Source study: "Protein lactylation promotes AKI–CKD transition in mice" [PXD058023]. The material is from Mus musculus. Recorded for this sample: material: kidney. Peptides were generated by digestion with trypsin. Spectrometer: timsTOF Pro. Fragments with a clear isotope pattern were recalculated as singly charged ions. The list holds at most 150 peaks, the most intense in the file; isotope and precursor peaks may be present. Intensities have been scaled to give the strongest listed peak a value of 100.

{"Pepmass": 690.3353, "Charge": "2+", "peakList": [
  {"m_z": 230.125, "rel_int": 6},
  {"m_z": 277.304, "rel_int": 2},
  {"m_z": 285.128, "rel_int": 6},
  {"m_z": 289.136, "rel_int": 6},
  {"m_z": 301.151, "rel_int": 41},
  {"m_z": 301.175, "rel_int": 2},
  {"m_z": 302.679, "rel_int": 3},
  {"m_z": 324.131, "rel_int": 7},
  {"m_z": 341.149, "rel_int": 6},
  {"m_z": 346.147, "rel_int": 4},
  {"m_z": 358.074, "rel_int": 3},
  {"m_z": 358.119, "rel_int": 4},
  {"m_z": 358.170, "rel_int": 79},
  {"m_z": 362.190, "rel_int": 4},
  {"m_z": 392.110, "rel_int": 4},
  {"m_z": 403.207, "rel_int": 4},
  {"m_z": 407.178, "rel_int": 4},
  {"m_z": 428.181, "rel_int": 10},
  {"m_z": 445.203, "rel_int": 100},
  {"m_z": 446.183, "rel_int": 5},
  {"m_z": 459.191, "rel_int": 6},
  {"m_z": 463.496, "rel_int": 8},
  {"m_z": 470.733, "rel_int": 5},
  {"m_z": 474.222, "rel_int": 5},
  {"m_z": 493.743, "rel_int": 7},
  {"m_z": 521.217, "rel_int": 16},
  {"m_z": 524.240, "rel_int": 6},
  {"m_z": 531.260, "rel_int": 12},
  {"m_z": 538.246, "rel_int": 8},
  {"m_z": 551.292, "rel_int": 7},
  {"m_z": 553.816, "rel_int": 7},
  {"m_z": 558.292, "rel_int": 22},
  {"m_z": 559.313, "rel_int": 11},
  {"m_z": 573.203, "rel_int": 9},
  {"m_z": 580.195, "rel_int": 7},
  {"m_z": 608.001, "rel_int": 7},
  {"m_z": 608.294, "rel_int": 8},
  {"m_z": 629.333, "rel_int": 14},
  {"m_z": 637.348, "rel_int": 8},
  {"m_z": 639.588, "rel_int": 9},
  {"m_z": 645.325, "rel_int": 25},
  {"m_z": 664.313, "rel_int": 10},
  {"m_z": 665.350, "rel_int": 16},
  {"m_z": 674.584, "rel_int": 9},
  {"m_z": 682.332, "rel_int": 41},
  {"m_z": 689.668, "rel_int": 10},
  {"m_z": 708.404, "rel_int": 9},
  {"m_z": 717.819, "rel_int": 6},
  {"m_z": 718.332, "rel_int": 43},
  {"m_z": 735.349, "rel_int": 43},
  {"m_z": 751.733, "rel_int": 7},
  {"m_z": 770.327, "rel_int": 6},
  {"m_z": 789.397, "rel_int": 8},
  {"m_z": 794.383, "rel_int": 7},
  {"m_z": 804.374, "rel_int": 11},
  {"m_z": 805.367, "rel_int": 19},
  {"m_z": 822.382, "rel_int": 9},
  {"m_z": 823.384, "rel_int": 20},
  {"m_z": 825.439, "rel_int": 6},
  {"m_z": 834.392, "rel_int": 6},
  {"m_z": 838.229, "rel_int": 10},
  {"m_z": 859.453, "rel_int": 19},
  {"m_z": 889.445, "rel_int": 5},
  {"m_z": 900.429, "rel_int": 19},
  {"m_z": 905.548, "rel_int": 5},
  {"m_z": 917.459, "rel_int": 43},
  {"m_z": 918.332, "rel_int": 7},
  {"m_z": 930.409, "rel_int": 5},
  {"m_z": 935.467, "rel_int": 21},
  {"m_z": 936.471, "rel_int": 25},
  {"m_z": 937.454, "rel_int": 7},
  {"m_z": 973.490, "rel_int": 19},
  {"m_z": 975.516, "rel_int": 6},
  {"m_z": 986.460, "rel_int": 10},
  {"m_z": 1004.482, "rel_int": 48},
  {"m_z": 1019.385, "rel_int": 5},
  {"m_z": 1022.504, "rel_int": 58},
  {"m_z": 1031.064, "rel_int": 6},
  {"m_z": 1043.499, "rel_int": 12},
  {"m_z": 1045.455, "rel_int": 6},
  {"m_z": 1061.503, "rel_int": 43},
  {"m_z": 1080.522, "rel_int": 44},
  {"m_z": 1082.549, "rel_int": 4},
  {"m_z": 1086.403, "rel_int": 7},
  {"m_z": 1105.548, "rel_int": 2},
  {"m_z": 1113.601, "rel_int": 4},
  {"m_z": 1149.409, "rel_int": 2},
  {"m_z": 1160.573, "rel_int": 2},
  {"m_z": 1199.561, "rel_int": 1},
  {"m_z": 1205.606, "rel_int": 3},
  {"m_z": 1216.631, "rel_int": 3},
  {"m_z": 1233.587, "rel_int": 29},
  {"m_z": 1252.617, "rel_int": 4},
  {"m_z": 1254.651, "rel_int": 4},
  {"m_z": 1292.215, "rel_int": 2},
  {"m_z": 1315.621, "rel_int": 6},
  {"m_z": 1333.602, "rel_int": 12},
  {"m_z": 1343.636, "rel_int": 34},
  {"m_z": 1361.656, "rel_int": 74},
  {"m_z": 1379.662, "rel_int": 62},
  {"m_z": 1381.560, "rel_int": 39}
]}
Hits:
#1 QFMNK(+86.04)SLSGPGQ (strong, 90%)
Modifications: hydroxyisobutyrylation on K5; Chemical formula: C59H94N16O20S; Mass error: +0.7 ppm; Intensity explained: 53%; Backbone bonds with an ion: 8 of 11; Protein match: Actin-related protein 2/3 complex subunit 3 (Arpc3, Q9JM76); Protein positions: 167-178; Organism: Mus musculus; Measured neutral mass: 1378.656 Da; Residues whose order the peaks leave open: Q1-M3, P10-G11
Identified fragments: 301.151 y3, 358.170 y4, 445.203 y5, 558.292 y6, 645.325 y7, 859.453 y8, 973.490 y9, 407.178 b3, 521.217 b4, 735.349 b5, 822.382 b6, 935.467 b7, 1022.504 b8, 1233.587 b11, 341.149 y4-NH3, 428.181 y5-NH3, 718.332 b5-NH3, 804.374 b6-H2O, 805.367 b6-NH3, 917.459 b7-H2O, 1004.482 b8-H2O, 1061.503 b9-H2O, 531.260 b9-H2O^2+, 608.294 b11-H2O^2+, 794.383 a6, 1205.606 a11, 1379.662 p